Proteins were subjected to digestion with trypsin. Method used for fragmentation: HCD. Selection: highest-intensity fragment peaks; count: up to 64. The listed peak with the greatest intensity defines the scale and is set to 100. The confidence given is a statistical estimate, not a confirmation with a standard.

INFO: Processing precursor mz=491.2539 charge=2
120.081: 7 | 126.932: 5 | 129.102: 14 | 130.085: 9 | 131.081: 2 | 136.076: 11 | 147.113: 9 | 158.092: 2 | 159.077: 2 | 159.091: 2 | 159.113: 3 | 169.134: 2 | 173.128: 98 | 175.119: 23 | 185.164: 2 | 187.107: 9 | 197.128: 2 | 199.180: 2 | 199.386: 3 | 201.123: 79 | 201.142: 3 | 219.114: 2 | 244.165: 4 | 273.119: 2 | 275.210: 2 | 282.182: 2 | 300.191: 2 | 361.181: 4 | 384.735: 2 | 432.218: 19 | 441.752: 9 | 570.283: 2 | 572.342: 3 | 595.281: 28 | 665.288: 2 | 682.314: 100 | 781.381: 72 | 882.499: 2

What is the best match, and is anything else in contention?
#1 SLVSYAADR	99%

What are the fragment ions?
immonium Y at 136.076; y1-NH3 at 158.092; internal VS-CO at 159.113; a2 at 173.128; y1 at 175.119; internal VS at 187.107; b2 at 201.123; y2-NH3 at 273.119; b3-H2O at 282.182; b3 at 300.191; y3 at 361.181; y4 at 432.218; y5 at 595.281; y6-NH3 at 665.288; y6 at 682.314; y7 at 781.381

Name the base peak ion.
For m/z 682.314, the assignment is y6: the last 6 residues (SYAADR), charge 1+.

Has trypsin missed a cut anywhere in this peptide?
None present.

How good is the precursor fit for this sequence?
Referenced to the computed m/z of 491.2536, the error is +0.5 ppm.